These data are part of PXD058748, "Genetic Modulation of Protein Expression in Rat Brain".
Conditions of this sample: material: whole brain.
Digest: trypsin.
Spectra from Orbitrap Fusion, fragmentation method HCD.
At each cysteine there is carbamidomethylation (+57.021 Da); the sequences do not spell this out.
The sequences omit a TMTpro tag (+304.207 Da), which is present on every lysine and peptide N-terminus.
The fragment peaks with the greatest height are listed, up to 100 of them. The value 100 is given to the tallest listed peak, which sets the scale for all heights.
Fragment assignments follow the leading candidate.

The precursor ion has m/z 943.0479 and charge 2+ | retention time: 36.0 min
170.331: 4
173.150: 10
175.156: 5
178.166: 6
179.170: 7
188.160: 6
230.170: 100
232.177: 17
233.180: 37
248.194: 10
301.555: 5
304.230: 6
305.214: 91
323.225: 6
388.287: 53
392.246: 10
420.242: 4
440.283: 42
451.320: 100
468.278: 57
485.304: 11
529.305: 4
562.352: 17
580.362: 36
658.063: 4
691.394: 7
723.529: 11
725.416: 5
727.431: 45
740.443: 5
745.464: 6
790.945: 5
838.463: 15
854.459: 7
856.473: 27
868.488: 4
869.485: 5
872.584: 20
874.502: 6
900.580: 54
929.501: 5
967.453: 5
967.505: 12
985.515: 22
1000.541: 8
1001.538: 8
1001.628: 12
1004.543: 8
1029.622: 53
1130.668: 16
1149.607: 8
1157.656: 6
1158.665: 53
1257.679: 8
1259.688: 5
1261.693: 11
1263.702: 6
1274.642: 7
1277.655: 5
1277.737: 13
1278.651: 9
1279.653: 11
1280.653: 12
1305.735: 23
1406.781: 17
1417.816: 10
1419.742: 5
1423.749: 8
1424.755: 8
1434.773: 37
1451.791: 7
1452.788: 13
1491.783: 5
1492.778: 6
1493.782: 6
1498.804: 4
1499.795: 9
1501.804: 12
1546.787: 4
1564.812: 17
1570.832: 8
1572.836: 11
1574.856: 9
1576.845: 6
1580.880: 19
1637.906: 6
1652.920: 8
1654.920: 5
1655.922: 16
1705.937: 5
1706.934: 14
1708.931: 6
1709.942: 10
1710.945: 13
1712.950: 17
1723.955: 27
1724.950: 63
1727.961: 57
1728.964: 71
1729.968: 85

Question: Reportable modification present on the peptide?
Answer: No, nothing to report.

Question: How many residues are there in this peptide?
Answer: Length: 7 residues.

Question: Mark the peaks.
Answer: 305.214 [intact tag], 440.283 [a1], 451.320 [y1], 468.278 [b1], 562.352 [y2-H2O], 580.362 [y2], 691.394 [internal KEE], 727.431 [y3], 838.463 [y4-H2O], 856.473 [y4], 872.584 [a2], 900.580 [b2], 967.505 [y5-H2O], 985.515 [y5], 1001.628 [a3], 1029.622 [b3], 1130.668 [a4], 1158.665 [b4], 1277.737 [a5], 1305.735 [b5], 1406.781 [a6], 1417.816 [y6], 1434.773 [b6]

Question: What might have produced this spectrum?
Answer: YKEEFEK
P(correct): 0.99

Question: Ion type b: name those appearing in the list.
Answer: b1, b2, b3, b4, b5 and b6.

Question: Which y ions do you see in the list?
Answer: y1, y2, y3, y4, y5 and y6.